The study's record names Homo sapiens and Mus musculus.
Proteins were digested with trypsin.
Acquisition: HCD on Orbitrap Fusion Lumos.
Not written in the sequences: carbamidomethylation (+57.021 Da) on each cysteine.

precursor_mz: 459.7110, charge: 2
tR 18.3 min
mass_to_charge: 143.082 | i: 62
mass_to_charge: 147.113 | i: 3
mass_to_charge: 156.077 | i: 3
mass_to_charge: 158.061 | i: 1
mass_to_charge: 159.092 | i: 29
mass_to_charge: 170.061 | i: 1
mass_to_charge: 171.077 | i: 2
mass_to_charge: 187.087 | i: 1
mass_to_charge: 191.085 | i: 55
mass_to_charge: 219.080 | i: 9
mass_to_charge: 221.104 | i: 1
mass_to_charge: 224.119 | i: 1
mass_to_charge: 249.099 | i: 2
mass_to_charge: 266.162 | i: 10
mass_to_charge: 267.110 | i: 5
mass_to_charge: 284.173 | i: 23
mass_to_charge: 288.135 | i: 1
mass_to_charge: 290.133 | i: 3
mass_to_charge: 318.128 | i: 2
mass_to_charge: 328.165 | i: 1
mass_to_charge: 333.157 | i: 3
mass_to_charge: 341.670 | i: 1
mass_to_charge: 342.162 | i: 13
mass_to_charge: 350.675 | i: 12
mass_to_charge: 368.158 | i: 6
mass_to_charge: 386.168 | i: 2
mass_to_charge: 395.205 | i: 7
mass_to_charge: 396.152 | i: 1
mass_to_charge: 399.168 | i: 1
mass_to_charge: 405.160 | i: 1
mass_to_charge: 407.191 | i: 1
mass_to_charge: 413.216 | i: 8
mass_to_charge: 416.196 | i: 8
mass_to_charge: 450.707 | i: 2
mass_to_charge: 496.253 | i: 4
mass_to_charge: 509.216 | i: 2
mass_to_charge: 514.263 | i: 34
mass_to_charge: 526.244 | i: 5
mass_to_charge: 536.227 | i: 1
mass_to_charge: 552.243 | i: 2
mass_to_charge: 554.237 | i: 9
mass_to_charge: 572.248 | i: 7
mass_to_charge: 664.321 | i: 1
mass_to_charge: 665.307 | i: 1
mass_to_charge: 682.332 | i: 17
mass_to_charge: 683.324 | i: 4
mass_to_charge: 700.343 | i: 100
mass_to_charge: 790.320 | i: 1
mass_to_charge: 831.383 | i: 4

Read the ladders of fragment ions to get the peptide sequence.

The precursor m/z of 459.7110 at charge 2+ translates to a neutral mass of 917.407 Da.

Beginning at water plus a proton (19.018), read the y ions from the C-terminus:
y1 147.113: +128.095 = K
y2 284.173: +137.060 = H
y3 413.216: +129.043 = E
y4 514.263: +101.047 = T
y5 700.343: +186.080 = W
y6 831.383: +131.040 = M
Going from the last y ion to the whole peptide (MH+): 87.03 = S

The b series is read from the N-terminus and starts from a proton (1.007):
b2 219.080: +218.073 = a gap, perhaps A + M(+15.99), or M + S
b3 405.160: +186.080 = W

Match = SMWTEHK, mass (calc.) = 917.407 Da.

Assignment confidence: 0.99
Annotation:
147.113 y1
159.092 immonium W
191.085 a2
219.080 b2
249.099 internal EH-H2O
266.162 y2-H2O
267.110 internal EH
284.173 y2
288.135 internal WT
290.133 internal MW-CO
318.128 internal MW
341.670 y5-H2O^2+
342.162 y5-NH3^2+
350.675 y5^2+
368.158 internal TEH
395.205 y3-H2O
405.160 b3
407.191 y6-H2O^2+
413.216 y3
416.196 y6^2+
450.707 prec-H2O^2+
496.253 y4-H2O
514.263 y4
554.237 internal WTEH
682.332 y5-H2O
683.324 y5-NH3
700.343 y5
831.383 y6